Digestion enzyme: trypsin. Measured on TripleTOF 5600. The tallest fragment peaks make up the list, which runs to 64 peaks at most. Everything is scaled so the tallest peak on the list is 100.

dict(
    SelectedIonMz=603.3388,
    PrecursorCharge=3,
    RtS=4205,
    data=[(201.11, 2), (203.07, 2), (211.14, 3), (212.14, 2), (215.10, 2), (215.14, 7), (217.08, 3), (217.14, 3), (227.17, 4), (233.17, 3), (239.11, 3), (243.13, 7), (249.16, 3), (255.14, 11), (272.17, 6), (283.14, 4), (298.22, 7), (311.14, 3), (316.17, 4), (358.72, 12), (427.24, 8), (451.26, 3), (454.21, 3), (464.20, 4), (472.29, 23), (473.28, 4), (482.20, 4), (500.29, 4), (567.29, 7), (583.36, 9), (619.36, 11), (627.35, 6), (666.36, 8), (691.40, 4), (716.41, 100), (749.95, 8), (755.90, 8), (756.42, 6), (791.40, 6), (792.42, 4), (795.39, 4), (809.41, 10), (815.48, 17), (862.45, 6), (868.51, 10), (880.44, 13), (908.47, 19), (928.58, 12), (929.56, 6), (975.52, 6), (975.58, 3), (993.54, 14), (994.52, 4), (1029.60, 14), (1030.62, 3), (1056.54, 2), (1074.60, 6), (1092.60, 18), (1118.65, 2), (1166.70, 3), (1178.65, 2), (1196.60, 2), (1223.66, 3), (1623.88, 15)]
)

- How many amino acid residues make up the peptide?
  The peptide is 17 residues long.

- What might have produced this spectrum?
  ALLESAGHTLVPFSLPR, firm, 99%

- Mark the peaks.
  m/z 215.14: int(TL)
m/z 217.08: int(ES)
m/z 239.11: int(HT)
m/z 243.13: int(LE)
m/z 255.14: y2-NH3
m/z 272.17: y2
m/z 298.22: b3
m/z 472.29: y4
m/z 619.36: y5
m/z 716.41: y6
m/z 755.90: y14++
m/z 815.48: y7
m/z 862.45: b9-H2O
m/z 880.44: b9
m/z 928.58: y8
m/z 975.52: b10-H2O
m/z 993.54: b10
m/z 1029.60: y9
m/z 1074.60: b11-H2O
m/z 1092.60: b11
m/z 1623.88: y15

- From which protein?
  Fatty-acid amide hydrolase 1 (LOC110524068, A0A8K9WQ68), residues 368 to 384 (not unique: other genes encoding it, 1).

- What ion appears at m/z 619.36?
  For m/z 619.36, the assignment is y5: the last 5 residues (FSLPR), charge 1+.